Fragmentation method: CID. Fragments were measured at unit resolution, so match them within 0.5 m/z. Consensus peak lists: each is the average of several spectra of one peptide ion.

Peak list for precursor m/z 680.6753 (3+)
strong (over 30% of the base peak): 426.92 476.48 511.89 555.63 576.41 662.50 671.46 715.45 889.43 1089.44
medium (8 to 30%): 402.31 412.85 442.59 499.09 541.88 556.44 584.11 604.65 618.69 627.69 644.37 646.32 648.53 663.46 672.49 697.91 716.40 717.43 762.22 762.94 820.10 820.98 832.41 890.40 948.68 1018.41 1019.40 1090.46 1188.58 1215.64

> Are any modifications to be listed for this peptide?
Modified: yes (an iTRAQ 4-plex tag on the N-terminus).

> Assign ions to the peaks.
{"y3 +INR": 402.31, "y5 +ED": 646.32, "y6 +A": 717.43, "y7 +D": 832.41, "y8 +G": 889.43, "y9 +E": 1018.41, "y10 +A": 1089.44, "y11 +V": 1188.58, "y12³⁺ +H": 442.59, "b5": 644.37, "b6 +A": 715.45, "b7²⁺ +H": 426.92, "b8²⁺ +V": 476.48, "b9²⁺ +A": 511.89, "b10²⁺ +E": 576.41, "b12²⁺ +GD": 662.50, "b13²⁺ +A": 697.91, "b15²⁺ +ED": 820.10, "b6 13C": 716.40, "y8 13C": 890.40, "y9 13C": 1019.40, "y10 13C": 1090.46}

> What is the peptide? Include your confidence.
{"(itraq4)-TGEVIAHVAEGDAEDINR": "almost certain, 99%"}

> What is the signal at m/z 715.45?
It is b6 at m/z 715.45: the first 6 residues (TGEVIA), charge 1+.